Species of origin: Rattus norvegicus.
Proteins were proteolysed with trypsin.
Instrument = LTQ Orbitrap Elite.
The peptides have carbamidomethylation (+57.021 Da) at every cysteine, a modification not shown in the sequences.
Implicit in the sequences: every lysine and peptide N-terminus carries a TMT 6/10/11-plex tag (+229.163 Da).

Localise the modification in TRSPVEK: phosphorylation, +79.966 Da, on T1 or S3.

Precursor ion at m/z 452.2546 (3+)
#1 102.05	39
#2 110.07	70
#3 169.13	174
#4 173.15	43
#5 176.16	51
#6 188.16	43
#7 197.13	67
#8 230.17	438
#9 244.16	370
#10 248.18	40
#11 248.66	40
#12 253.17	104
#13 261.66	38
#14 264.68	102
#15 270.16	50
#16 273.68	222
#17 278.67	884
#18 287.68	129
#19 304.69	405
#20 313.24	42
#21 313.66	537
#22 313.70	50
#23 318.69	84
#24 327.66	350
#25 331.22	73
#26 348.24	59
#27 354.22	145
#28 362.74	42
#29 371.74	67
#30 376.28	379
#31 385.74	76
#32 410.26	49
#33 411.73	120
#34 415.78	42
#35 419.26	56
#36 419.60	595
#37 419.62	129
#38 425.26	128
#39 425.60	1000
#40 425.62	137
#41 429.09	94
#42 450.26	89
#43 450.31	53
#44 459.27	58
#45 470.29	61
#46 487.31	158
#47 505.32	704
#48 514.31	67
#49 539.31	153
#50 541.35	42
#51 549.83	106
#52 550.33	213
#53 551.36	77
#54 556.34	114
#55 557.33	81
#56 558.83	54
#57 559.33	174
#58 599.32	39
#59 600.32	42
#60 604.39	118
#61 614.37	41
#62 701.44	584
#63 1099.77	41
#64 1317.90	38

Localization to S3 is in line with b2++ at 244.16 and b1 at 331.22; localization to T1 is not. The answer is S3, corresponding to TRS[Phospho]PVEK.

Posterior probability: 99%
Annotation: {"102.05": "E immonium", "169.13": "int. PV-CO", "197.13": "int. PV", "230.17": "whole tag", "244.16": "b2++", "278.67": "b3-H3PO4++", "327.66": "b3++", "331.22": "b1", "376.28": "y1", "419.60": "precursor-H3PO4+++", "470.29": "b2-NH3", "487.31": "y2-H2O", "505.32": "y2", "556.34": "b3-H3PO4", "604.39": "y3", "701.44": "y4"}